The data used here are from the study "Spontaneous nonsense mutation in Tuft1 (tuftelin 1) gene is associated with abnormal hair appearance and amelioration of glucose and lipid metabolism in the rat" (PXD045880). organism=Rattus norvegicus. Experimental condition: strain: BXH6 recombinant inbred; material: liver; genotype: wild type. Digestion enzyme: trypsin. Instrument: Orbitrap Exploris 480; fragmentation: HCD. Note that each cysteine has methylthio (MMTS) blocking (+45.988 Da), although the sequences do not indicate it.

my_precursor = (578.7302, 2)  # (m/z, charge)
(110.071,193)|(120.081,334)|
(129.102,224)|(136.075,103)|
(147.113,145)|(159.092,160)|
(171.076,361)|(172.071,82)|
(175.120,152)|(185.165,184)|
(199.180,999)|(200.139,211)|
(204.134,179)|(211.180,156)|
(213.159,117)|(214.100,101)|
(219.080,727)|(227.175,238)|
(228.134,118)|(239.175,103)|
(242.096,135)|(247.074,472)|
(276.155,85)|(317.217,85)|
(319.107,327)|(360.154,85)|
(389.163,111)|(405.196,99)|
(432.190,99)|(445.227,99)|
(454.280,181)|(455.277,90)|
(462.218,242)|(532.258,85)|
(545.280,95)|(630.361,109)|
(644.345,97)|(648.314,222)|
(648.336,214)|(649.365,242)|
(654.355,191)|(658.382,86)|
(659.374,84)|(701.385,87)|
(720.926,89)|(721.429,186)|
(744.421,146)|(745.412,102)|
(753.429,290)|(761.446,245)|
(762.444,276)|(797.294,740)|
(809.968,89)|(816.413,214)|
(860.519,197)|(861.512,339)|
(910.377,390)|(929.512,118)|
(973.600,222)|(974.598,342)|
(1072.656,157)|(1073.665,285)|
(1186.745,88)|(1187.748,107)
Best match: DMICWGEEK
Confidence in the match: secure, 99%
Other contenders: none found
PTMs: only the fixed ones; Elemental formula: C48H73N11O16S3; Error: +5.1 ppm; Cleavages seen: 6 of 8; Taxon: Rattus norvegicus; Measured neutral mass: 1155.446 Da
Annotated peaks: y1 +K (147.113), y2 +E (276.155), y3 +E (405.196), y4 +G (462.218), y6 +CW (797.294), y7 +I (910.377), b2 +DM (247.074), b3 +I (360.154), y1-18 (129.102), a2 (219.080), immonium W (159.092)